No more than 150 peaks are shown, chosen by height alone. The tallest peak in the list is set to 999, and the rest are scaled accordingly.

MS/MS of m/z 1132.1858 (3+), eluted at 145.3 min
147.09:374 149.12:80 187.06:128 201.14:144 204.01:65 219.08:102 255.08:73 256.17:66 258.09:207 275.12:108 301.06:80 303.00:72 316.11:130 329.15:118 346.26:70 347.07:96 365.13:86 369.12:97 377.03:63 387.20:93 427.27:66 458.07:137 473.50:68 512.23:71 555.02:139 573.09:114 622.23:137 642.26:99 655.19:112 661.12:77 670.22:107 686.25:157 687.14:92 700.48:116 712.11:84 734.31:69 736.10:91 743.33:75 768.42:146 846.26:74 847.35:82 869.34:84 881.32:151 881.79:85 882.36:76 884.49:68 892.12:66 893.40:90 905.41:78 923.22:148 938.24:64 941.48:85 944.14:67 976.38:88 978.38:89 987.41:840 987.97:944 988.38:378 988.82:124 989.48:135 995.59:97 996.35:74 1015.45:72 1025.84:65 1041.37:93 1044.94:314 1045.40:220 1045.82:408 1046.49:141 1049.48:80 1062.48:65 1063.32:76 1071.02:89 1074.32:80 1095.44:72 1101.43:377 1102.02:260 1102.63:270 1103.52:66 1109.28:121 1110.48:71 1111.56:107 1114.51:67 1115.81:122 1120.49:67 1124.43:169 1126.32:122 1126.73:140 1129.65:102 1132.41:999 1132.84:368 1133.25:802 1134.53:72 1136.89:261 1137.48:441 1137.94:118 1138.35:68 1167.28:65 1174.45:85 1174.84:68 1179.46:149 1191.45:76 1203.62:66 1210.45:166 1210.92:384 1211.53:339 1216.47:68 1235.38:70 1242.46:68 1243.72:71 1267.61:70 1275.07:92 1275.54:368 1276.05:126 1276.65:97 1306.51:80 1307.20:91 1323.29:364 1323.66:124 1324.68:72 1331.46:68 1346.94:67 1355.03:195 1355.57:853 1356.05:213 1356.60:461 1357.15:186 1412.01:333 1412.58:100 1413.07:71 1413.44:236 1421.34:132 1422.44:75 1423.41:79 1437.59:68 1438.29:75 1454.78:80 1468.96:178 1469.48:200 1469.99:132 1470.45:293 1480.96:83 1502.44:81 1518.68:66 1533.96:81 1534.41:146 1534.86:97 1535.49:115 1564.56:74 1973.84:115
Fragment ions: 147.09 y(1); 275.12 y(3); 346.26 y(4); 622.23 y(6); 923.22 y(9); 712.11 y(13)^2; 768.42 y(14)^2; 881.32 y(16)^2; 1973.84 y(18); 987.97 y(18)^2; 1044.94 y(19)^2; 1101.43 y(20)^2; 1137.48 y(21)^2; 1210.92 y(22)^2; 1275.54 y(23)^2; 1355.57 y(24)^2; 1412.01 y(25)^2; 1469.48 y(26)^2; 1533.96 y(27)^2; 187.06 b(2); 258.09 b(3); 329.15 b(4); 458.07 b(5); 573.09 b(6); 686.25 b(7); 846.26 b(8); 1306.51 b(12); 1179.46 b(21)^2; 201.14 y(2)-NH3; 905.41 y(9)-H2O; 1126.32 parent-H2O^3; 687.14 b(7)+i
Call: GEAAEDLC[+57.0215]EM[+15.9949]ALDPDLLLLRDDGEDEFAGAK
Estimated probability: 99%
Formula: C142H224N36O56S2 | Share of listed intensity explained: 31% | From protein: Cell cycle and apoptosis regulator protein 2 (Ccar2, Q8VDP4) | Position in protein: 636-666 | Protein's organism: Mus musculus | Residues whose order the peaks leave open: G1-E2, P14-D15, L19-D21, G23-D25, E26-F27, G29-A30

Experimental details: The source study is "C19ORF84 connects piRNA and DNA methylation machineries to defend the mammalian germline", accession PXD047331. Sample organism: Mus musculus. The peptides come from proteins digested with trypsin. MS instrument: Orbitrap Fusion Lumos | fragmentation: HCD. Low-resolution MS/MS; allow 0.5 m/z on fragment masses.